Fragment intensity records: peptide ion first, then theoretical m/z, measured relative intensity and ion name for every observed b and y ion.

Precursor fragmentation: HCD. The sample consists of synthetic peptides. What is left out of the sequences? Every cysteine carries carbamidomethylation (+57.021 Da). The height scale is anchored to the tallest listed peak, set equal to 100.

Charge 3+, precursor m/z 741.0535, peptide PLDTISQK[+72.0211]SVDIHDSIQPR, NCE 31
175.119	33 <y1>
211.144	100 <b2>
272.172	53 <y2>
326.171	69 <b3>
400.230	21 <y3>
426.720	43 <y7^2>
427.219	56 <b4>
478.258	8 <b8^2>
483.262	23 <y8^2>
513.314	14 <y4>
540.303	19 <b5>
540.775	9 <y9^2>
571.309	6 <b10^2>
590.309	4 <y10^2>
600.346	42 <y5>
627.335	12 <b6>
633.826	6 <y11^2>
715.373	71 <y6>
733.884	25 <y12^2>
755.393	8 <b7>
797.913	6 <y13^2>
811.407	2 <b14^2>
841.429	66 <y14^2>
852.432	59 <y7>
854.923	2 <b15^2>
897.971	22 <y15^2>
911.465	1 <b16^2>
948.495	19 <y16^2>
955.509	6 <b8>
965.516	42 <y8>
1006.008	25 <y17^2>
1080.543	43 <y9>
1179.612	15 <y10>
1256.637	3 <b11>
1266.644	38 <y11>
1369.721	2 <b12>
1466.760	6 <y12>
1594.818	1 <y13>
1681.850	5 <y14>

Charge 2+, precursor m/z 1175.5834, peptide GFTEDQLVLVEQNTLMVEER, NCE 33
175.119	41 <y1>
205.097	12 <b2>
304.162	25 <y2>
433.204	24 <y3>
663.313	19 <y5>
776.397	13 <y6>
991.488	26 <y8>
1119.546	29 <y9>
1248.589	79 <y10>
1347.657	69 <y11>
1460.741	100 <y12>
1559.810	37 <y13>

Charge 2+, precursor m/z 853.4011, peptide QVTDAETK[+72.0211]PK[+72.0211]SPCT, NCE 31
228.134	11 <b2>
329.182	90 <b3>
377.149	4 <y3>
444.209	20 <b4>
515.246	35 <b5>
531.760	2 <y8^2>
644.289	35 <b6>
665.330	4 <b11^2>
745.336	66 <b7>
761.350	11 <y6>
945.452	100 <b8>
1042.505	9 <b9>
1242.621	3 <b10>
1329.653	6 <b11>

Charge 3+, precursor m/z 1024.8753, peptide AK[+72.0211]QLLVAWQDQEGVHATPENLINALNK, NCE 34
147.113	12 <y1>
261.156	37 <y2>
272.160	100 <b2>
374.240	17 <y3>
400.219	90 <b3>
445.277	12 <y4>
513.303	46 <b4>
559.320	35 <y5>
626.387	14 <b5>
672.404	9 <y6>
725.456	10 <b6>
785.488	5 <y7>
796.493	5 <b7>
899.531	4 <y8>
981.998	5 <y18^2>
1125.626	36 <y10>
1139.067	12 <y20^2>
1174.585	23 <y21^2>
1224.119	13 <y22^2>
1226.674	21 <y11>
1297.711	18 <y12>
1434.770	20 <y13>
1590.860	5 <y15>

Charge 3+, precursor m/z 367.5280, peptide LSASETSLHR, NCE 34
156.593	2 <y2^2>
175.119	58 <y1>
201.123	9 <b2>
213.135	2 <y3^2>
256.651	4 <y4^2>
307.174	8 <y5^2>
312.178	38 <y2>
371.696	2 <y6^2>
415.212	7 <y7^2>
425.262	25 <y3>
450.730	2 <y8^2>
512.294	59 <y4>
613.342	100 <y5>
742.384	36 <y6>
829.416	67 <y7>
900.453	3 <y8>

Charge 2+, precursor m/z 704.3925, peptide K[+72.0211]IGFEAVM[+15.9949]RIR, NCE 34
175.119	87 <y1>
288.203	16 <y2>
314.207	21 <b2>
371.229	62 <b3>
518.297	31 <b4>
718.377	30 <b6>
817.445	100 <b7>

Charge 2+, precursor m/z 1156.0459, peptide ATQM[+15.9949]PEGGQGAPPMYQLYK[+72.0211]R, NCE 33
175.119	16 <y1>
301.151	11 <b3>
375.235	5 <y2>
448.186	9 <b4>
538.298	7 <y3>
651.382	9 <y4>
779.441	6 <y5>
1170.598	11 <y8>
1267.650	100 <y9>
1338.688	5 <y10>
1395.709	17 <y11>
1523.767	5 <y12>
1580.789	7 <y13>
1637.810	12 <y14>
1863.906	22 <y16>